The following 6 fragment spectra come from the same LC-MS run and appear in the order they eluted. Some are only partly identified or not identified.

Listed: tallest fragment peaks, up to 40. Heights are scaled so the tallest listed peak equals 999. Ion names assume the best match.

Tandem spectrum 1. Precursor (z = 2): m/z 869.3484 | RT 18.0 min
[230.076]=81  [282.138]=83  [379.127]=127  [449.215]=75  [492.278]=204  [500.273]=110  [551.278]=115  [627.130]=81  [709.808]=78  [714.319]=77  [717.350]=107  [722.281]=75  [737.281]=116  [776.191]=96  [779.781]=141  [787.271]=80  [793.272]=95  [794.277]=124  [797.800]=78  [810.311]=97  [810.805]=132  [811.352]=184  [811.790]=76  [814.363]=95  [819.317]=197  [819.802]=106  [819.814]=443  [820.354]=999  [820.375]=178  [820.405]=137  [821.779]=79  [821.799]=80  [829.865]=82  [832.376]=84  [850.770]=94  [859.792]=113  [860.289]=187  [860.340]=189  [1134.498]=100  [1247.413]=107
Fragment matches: none made
Best candidate: none found

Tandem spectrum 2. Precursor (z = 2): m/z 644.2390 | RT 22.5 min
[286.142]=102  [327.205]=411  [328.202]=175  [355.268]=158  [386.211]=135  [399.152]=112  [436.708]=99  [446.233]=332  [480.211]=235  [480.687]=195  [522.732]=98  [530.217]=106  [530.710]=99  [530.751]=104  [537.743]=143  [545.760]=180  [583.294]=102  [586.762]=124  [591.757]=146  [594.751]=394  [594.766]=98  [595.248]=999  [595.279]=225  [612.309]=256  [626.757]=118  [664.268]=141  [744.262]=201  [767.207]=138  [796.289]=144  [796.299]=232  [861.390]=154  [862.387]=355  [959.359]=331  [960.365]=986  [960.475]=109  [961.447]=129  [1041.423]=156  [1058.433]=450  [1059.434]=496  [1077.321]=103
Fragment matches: none made
Best candidate: no peptide assigned

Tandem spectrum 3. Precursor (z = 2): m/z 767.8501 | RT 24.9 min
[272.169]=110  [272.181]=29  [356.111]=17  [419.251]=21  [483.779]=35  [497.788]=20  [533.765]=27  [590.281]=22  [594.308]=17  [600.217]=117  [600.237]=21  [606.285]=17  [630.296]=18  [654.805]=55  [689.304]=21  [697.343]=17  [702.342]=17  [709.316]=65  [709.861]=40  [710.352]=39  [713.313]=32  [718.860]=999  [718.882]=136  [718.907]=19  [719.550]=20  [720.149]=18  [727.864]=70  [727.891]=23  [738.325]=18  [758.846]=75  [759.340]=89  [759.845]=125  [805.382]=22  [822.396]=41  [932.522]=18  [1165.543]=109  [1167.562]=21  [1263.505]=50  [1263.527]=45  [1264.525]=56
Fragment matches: none made
Best candidate: no peptide assigned

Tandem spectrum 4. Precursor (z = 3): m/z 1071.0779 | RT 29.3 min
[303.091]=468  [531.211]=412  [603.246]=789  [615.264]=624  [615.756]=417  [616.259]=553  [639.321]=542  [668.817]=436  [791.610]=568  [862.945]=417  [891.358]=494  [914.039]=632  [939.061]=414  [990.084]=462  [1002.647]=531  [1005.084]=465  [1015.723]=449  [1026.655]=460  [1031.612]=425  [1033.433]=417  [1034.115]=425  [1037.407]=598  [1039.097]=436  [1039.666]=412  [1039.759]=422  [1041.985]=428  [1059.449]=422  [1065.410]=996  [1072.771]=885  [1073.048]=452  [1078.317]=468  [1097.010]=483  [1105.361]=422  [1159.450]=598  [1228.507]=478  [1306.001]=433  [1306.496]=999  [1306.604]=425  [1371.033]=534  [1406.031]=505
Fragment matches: none made
Best candidate: no reliable match

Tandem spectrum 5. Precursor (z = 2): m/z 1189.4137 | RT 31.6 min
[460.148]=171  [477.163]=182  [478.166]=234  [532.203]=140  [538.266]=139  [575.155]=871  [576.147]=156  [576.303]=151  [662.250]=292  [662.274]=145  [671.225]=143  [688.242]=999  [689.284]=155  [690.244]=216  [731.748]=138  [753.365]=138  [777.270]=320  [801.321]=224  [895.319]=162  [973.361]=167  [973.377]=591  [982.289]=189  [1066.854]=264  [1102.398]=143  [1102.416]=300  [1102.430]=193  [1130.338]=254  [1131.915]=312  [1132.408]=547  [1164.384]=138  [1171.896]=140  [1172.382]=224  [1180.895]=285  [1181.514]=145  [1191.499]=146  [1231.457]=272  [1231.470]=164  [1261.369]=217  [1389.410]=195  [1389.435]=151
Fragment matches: none made
Best candidate: none found

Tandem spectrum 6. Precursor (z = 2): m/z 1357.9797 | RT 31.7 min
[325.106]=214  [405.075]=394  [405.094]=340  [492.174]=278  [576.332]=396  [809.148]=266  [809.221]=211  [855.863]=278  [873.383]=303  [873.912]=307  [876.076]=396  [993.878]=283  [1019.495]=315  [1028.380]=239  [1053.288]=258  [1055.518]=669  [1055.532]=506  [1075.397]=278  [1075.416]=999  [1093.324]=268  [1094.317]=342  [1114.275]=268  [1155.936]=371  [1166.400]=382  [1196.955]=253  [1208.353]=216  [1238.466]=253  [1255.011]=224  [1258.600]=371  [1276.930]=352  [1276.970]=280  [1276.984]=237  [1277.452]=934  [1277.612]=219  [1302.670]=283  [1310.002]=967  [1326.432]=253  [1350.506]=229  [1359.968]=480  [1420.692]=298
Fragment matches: none made
Best candidate: no peptide assigned

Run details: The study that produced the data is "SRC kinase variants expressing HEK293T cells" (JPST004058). The biological source of the sample is Homo sapiens. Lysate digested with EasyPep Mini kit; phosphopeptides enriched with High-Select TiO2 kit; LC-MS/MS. Recorded for this sample: strain: HEK293T; material: cell lysate; extract: TiO2 phosphopeptide enrichment; genotype: GFP only (control). Proteins were proteolysed with trypsin.